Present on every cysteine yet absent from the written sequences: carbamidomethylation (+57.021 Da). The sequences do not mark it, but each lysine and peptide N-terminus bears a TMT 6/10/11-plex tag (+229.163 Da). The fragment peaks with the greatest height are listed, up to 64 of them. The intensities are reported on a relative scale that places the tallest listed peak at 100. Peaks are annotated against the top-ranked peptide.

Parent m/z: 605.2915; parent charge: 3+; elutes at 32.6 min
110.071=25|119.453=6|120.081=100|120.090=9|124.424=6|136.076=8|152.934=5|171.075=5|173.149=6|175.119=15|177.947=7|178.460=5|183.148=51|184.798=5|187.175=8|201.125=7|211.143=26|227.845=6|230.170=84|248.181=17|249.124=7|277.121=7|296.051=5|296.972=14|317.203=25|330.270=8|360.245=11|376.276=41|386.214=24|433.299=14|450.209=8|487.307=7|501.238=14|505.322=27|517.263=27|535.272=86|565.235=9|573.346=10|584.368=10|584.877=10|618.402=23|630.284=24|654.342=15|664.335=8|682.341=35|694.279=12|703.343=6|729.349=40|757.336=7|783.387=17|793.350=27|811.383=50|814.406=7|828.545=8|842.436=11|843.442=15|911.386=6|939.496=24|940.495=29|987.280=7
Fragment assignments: 120.081 is immonium F; 175.119 is y1; 230.170 is cleaved tag; 317.203 is b1; 386.214 is y3-CH4SO; 450.209 is y3; 501.238 is y4-CH4SO; 517.263 is b2-H2O; 535.272 is b2; 565.235 is y4; 630.284 is y5-CH4SO; 654.342 is a3; 664.335 is b3-H2O; 682.341 is b3; 694.279 is y5; 729.349 is y6-CH4SO; 783.387 is a4; 793.350 is y6; 811.383 is b4; 842.436 is y7-CH4SO
Peptide call: SW(diox)FEPLVEDM(ox)QR (prob. 0.90)
Formula: C77[13C]4H121N18[15N]O26S
Matched intensity: 56%
Bond coverage: 9 of 11
From protein: Apolipoprotein E (APOE, P02649)
Protein positions: 281-292
Taxon: Homo sapiens

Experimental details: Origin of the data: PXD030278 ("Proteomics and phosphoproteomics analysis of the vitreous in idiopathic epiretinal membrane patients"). Sample from Homo sapiens. The sample: material: vitreous humor. Digestion was done with trypsin. The spectra come from Orbitrap Exploris 480, and fragmentation was by HCD.